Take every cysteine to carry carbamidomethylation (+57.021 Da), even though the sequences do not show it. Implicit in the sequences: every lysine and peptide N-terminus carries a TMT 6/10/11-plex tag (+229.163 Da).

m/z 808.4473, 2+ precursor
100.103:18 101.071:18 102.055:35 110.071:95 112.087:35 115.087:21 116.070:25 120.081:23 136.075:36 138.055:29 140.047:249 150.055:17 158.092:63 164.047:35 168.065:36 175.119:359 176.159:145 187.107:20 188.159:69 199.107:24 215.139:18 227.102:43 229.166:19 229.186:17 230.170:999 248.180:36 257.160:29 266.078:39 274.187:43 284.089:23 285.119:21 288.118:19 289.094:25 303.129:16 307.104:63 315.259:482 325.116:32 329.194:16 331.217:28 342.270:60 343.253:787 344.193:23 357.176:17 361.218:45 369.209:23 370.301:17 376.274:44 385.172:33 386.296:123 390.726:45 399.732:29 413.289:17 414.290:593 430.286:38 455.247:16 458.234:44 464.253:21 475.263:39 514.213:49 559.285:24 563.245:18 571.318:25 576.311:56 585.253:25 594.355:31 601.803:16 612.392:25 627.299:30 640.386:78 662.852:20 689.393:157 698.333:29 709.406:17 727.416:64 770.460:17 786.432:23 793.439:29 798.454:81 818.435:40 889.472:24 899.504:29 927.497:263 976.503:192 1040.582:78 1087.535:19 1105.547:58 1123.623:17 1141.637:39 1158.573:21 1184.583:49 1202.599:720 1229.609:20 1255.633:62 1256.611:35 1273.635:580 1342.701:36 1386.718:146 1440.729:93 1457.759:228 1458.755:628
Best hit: IAPESAEITNSVR (99%)
Modified residues: only the fixed ones | Molecular formula: C66[13C]4H119N18[15N]O24 | Theoretical neutral mass: 1614.8780 Da | Precursor mass error: +1.3 ppm | Organism: Nematostella vectensis | Precursor neutral mass: 1614.880 Da | Order not fixed by the main ion series: none
Interpreted peaks: 102.055 [Imm-E], 112.087 [Imm-R-NH3], 158.092 [y1-NH3+], 175.119 [y1+], 187.107 [internal-SV], 199.107 [internal-PE-CO], 215.139 [internal-IT], 227.102 [internal-PE], 230.170 [cleaved tag], 257.160 [y2-NH3+], 274.187 [y2+], 285.119 [internal-TNS-H2O], 288.118 [internal-ESA], 303.129 [internal-TNS], 315.259 [a1+], 343.253 [b1+], 344.193 [y3-NH3+], 361.218 [y3+], 385.172 [internal-APES], 386.296 [a2+], 414.290 [b2+], 458.234 [y4-NH3+], 475.263 [y4+], 514.213 [internal-PESAE], 559.285 [y5-NH3+], 576.311 [y5+], 601.803 [y11++], 612.392 [a4+], 627.299 [internal-PESAEI], 640.386 [b4+], 689.393 [y6+], 709.406 [b5-H2O+], 727.416 [b5+], 770.460 [a6+], 798.454 [b6+], 818.435 [y7+], 889.472 [y8+], 899.504 [a7+], 927.497 [b7+], 976.503 [y9+], 1040.582 [b8+], 1087.535 [y10-H2O+], 1105.547 [y10+], 1123.623 [b9-H2O+], 1141.637 [b9+], 1184.583 [y11-H2O+], 1202.599 [y11+], 1255.633 [y12-H2O+], 1256.611 [y12-NH3+], 1273.635 [y12+], 1342.701 [b11+]

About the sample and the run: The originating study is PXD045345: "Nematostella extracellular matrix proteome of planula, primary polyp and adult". Sample species: Nematostella vectensis. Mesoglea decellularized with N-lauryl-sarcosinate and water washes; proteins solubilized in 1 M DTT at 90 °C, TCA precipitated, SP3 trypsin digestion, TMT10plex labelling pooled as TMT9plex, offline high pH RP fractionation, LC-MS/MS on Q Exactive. Experimental condition: material: decellularized mesoglea (extracellular matrix). The digesting enzyme was trypsin. Instrument = Q Exactive.